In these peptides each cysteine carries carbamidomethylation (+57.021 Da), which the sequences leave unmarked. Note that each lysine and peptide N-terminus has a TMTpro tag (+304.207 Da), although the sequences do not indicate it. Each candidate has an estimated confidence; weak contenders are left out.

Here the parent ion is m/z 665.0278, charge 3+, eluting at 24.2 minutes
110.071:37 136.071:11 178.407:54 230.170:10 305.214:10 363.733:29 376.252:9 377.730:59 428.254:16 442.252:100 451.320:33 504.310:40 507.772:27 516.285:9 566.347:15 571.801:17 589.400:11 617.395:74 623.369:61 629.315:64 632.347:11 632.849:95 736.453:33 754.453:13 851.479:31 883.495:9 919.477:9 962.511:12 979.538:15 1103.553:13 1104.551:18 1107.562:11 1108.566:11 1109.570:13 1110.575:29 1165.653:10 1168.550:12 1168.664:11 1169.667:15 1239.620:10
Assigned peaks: 451.320 = y1 +K, 566.347 = y2 +D, 623.369 = y3 +G, 736.453 = y4 +L, 851.479 = y5 +D, 979.538 = y6 +Q, 1110.575 = y7 +M, 1239.620 = y8 +E, 376.252 = b1 +A, 504.310 = b2 +Q, 617.395 = b3 +I, 754.453 = b4 +H, 377.730 = b4++, 883.495 = b5 +E, 442.252 = b5++, 507.772 = b6++ +M, 571.801 = b7++ +Q, 629.315 = b8++ +D, 962.511 = y6-NH3, 589.400 = a3, 110.071 = H immonium, 305.214 = intact tag
Putative peptide: AQIHEMQDLGDK
Est. probability: 99%
Not ruled out: none in contention
Mods: only the fixed ones | Calculated monoisotopic mass: 1992.0596 Da | Matched intensity: 66% | Bond coverage: 11 of 11 | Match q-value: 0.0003 | Source protein: Lon protease homolog, mitochondrial (LONP1, P36776) | Location: 192-203 | Protein's organism: Homo sapiens | Measured neutral mass: 1992.062 Da | Termini: one end was not made by the enzyme

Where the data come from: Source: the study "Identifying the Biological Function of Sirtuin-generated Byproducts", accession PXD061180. The sample was taken from Homo sapiens. Sample details: strain: HCT116; material: cell lysate; extract: soluble fraction after 48-58 °C heat gradient; multiplexed treatments: water control, O-acetyl-ADP-ribose, ADP-ribose, nicotinamide, NAD, AMP (1 mM each). The enzyme used for digestion was trypsin. Spectra were acquired by HCD fragmentation; the instrument was Orbitrap Fusion Lumos.